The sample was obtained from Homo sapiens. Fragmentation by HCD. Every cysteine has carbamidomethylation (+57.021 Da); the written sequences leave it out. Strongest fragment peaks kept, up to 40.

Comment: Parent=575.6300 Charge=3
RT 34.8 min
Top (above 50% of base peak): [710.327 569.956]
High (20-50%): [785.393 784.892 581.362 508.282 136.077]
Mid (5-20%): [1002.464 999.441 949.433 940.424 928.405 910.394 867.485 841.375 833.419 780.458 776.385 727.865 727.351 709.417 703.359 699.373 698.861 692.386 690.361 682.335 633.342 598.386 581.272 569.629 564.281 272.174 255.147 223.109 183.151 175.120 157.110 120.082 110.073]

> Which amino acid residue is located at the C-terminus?
R, arginine.

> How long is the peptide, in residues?
14 residues in total.

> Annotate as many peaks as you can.
imm F 120.082, imm Y 136.077, y1-H2O 157.110, y1 175.120, y2-NH3 255.147, y2 272.174, y9^2 508.282, y10-NH3^2 564.281, parent-H2O^3 569.629, parent-NH3^3 569.956, y5-NH3 581.362, y5 598.386, a5 682.335, y12^2 703.359, y6-NH3 709.417, b5 710.327, b12^2 727.351, y13-NH3^2 776.385, y7-NH3 780.458, y13^2 784.892, y13^2 13C 785.393, b6 841.375, y8-NH3 867.485, b7-H2O 910.394, b7 928.405, b8 999.441

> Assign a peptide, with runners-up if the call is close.
RYFNEMSAQGLRPR - 0.99